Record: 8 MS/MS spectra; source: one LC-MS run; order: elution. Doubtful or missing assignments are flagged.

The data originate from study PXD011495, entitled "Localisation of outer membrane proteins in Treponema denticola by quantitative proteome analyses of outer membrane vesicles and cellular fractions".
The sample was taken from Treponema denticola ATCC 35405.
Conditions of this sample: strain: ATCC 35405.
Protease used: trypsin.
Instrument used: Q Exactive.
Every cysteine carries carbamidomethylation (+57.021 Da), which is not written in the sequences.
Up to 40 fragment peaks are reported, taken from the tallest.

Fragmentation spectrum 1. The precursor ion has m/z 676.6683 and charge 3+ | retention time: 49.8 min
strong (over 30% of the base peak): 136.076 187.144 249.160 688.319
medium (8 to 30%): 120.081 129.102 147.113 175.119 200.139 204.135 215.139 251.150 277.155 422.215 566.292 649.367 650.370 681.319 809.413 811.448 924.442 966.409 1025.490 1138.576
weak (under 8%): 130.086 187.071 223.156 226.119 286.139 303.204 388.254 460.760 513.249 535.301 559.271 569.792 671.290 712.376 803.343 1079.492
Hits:
  YLIHGQVHIYDPQQCR as its M+1 isotope	99%
Theoretical neutral mass: 2025.9843 Da; Protein match: Calcineurin-like phosphoesterase domain-containing protein (TDE_1124, Q73NM8); Protein positions: 189-204
Explained peaks: 175.12: y1, 688.32: y5, 803.34: y6, 966.41: y7, 1079.49: y8, 277.16: b2, 712.38: b6, 811.45: b7, 671.29: y5-NH3, 249.16: a2, 223.16: internal-IH-CO, 226.12: internal-PQ, 251.15: internal-IH, 422.22: internal-HGQV, 136.08: imm. Y

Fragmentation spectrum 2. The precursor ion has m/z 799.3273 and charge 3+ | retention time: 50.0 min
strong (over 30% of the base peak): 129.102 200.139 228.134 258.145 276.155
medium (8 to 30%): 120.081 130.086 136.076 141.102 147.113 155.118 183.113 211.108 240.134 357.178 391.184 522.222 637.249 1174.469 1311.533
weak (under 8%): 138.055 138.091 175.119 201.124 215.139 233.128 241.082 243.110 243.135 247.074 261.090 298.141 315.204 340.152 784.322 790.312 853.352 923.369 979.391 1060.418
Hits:
  NLEEGM[Oxidation]GAEHHNEFFDMDEK as its M+1 isotope	99%
Theoretical neutral mass: 2393.9529 Da; Protein match: Peptidase, M20/M25/M40 family (TDE_0816, Q73PI3); Protein positions: 359-378
Explained peaks: 147.11: y1, 276.16: y2, 391.18: y3, 522.22: y4, 637.25: y5, 784.32: y6, 1060.42: y8, 1174.47: y9, 1311.53: y10, 853.35: y14^2, 228.13: b2, 357.18: b3, 129.10: y1-H2O, 130.09: y1-NH3, 258.15: y2-H2O, 211.11: b2-NH3, 340.15: b3-NH3, 200.14: a2, 215.14: internal-LE-CO, 243.14: internal-LE, 247.07: internal-DM, 120.08: imm. F

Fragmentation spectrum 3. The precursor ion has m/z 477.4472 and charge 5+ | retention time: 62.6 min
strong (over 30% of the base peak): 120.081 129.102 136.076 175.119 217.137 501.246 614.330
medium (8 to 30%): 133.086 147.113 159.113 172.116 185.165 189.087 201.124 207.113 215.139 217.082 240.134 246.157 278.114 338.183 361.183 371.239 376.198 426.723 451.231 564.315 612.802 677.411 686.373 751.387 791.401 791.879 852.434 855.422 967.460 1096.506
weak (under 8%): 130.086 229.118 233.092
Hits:
  MIVSEIKDIEKEDTHIYYR as its M+1 isotope	99%
Theoretical neutral mass: 2381.1937 Da; Protein match: Uncharacterized protein (TDE_1470, Q73MN8); Protein positions: 1-19
Explained peaks: 175.12: y1, 338.18: y2, 501.25: y3, 614.33: y4, 751.39: y5, 376.20: y5^2, 852.43: y6, 426.72: y6^2, 967.46: y7, 1096.51: y8, 612.80: y9^2, 855.42: y13^2, 217.14: a2, 189.09: internal-SE-CO, 201.12: internal-DI-CO, 217.08: internal-SE, 229.12: internal-DI, 136.08: imm. Y

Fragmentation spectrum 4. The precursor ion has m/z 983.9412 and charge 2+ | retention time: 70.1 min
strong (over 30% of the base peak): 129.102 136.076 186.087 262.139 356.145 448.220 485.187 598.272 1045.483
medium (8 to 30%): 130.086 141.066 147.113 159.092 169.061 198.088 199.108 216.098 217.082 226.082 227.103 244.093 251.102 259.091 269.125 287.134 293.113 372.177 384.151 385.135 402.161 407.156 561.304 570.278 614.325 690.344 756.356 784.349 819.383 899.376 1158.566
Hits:
  ANTDYENIPEEELWDK as its M+1 isotope	99%
Theoretical neutral mass: 1964.8640 Da; Protein match: RNA polymerase sigma-27 factor (fliA, Q73J92); Protein positions: 2-17
Explained peaks: 147.11: y1, 262.14: y2, 448.22: y3, 561.30: y4, 690.34: y5, 819.38: y6, 1045.48: y8, 1158.57: y9, 186.09: b2, 287.13: b3, 402.16: b4, 129.10: y1-H2O, 130.09: y1-NH3, 169.06: b2-NH3, 269.13: b3-H2O, 384.15: b4-H2O, 385.14: b4-NH3, 198.09: internal-NT-H2O, 199.11: internal-PE-CO, 216.10: internal-NT, 217.08: internal-TD, 226.08: internal-EN-H2O, 227.10: internal-PE, 244.09: internal-EN, 259.09: internal-EE, 293.11: internal-YE, 356.15: internal-PEE, 372.18: internal-EEL, 407.16: internal-YEN, 485.19: internal-PEEE, 598.27: internal-PEEEL, 784.35: internal-PEEELW, 136.08: imm. Y, 159.09: imm. W

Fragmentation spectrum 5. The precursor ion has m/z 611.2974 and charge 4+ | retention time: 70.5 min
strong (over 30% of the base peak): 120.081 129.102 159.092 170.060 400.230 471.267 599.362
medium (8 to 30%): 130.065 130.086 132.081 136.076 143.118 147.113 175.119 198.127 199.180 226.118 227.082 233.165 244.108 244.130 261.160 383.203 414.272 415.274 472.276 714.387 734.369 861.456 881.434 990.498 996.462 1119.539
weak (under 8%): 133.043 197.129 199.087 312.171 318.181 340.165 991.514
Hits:
  WGLFLDKDSCVEEFDKAPQR as its M+2 isotope	90%
Theoretical neutral mass: 2439.1529 Da; Protein match: Histidine--tRNA ligase (hisS, P60920); Protein positions: 399-418
Explained peaks: 175.12: y1, 400.23: y3, 471.27: y4, 599.36: y5, 714.39: y6, 861.46: y7, 990.50: y8, 1119.54: y9, 244.11: b2, 383.20: y3-NH3, 226.12: internal-PQ, 233.17: internal-LF-CO, 244.13: internal-DK, 261.16: internal-LF, 318.18: internal-GLF, 120.08: imm. F, 133.04: imm. C(cam), 159.09: imm. W

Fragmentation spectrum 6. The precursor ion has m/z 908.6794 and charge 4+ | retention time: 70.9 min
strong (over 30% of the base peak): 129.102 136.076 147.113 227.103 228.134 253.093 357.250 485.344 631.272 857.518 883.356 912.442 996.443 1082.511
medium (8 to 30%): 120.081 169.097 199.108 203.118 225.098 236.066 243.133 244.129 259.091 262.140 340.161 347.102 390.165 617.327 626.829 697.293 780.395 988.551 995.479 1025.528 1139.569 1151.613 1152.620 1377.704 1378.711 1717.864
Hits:
  DHPAFEADIIEEACGEKPNQPEYMSGLDKPIK as its M+3 isotope	45%
  DHPAFEADIIEEACGEKPN[Deamidated]QPEYMSGLDKPIK as its M+2 isotope	35%
  DHPAFEADIIEEACGEKPNQ[Deamidated]PEYMSGLDKPIK as its M+2 isotope	5%
The extra dalton could be deamidation or an isotope peak.
Protein match: Threonine synthase, putative (TDE_2676, Q73J99); Protein positions: 385-416
Explained peaks under the best match: 147.11: y1, 357.25: y3, 485.34: y4, 988.55: y9, 1151.61: y10, 1377.70: y12, 253.09: b2, 697.29: b6, 883.36: b8, 996.44: b9, 129.10: y1-H2O, 225.10: a2, 169.10: internal-PA, 199.11: internal-PE-CO, 227.10: internal-PE, 243.13: internal-IE, 244.13: internal-DK, 259.09: internal-EE, 340.16: internal-PNQ, 347.10: internal-CGE, 390.17: internal-PEY, 631.27: internal-PAFEAD, 120.08: imm. F, 136.08: imm. Y, 1152.62: y10 M+1, 1378.71: y12 M+1

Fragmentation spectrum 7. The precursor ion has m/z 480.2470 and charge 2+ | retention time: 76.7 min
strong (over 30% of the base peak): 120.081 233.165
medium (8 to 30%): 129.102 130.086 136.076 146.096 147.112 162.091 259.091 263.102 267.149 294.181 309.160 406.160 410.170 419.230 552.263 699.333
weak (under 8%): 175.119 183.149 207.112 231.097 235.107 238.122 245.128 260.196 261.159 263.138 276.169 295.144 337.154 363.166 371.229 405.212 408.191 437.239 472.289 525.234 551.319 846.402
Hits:
  IFFDE[Methyl]FK	90%
Theoretical neutral mass: 958.4800 Da; Precursor error: -0.6 ppm; Protein match: Flagellar filament outer layer protein FlaA, putative (TDE_1408, Q73MU9); Protein positions: 204-210
Explained peaks: 147.11: y1, 294.18: y2, 437.24: y3, 552.26: y4, 699.33: y5, 846.40: y6, 261.16: b2, 129.10: y1-H2O, 130.09: y1-NH3, 276.17: y2-H2O, 419.23: y3-H2O, 233.17: a2, 231.10: internal-DE[Methyl]-CO, 235.11: internal-FD-CO, 259.09: internal-DE[Methyl], 263.10: internal-FD, 267.15: internal-FF-CO, 295.14: internal-FF, 406.16: internal-FDE[Methyl], 410.17: internal-FFD, 120.08: imm. F

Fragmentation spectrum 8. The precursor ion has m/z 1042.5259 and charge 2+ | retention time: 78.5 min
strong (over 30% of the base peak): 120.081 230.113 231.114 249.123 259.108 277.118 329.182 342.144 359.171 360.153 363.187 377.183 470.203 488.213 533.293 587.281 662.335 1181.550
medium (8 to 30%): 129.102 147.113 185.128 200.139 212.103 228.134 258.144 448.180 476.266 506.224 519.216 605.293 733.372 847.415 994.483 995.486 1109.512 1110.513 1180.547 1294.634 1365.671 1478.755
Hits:
  EFTQVLAIADFNAEGLSEK as its M+2 isotope	99%
Theoretical neutral mass: 2081.0317 Da; Protein match: Conserved domain protein (TDE_2369, Q73K53); Protein positions: 162-180
Explained peaks: 147.11: y1, 363.19: y3, 476.27: y4, 533.29: y5, 662.34: y6, 733.37: y7, 847.42: y8, 994.48: y9, 1109.51: y10, 1180.55: y11, 277.12: b2, 506.22: b4, 605.29: b5, 129.10: y1-H2O, 258.14: y2-H2O, 259.11: b2-H2O, 360.15: b3-H2O, 488.21: b4-H2O, 587.28: b5-H2O, 249.12: a2, 185.13: internal-LA, 200.14: internal-QV-CO, 212.10: internal-TQ-H2O, 228.13: internal-QV, 230.11: internal-TQ, 329.18: internal-TQV, 359.17: internal-FTQ-H2O, 377.18: internal-FTQ, 448.18: internal-ADFN, 120.08: imm. F, 995.49: y9 M+1, 1110.51: y10 M+1, 1181.55: y11 M+1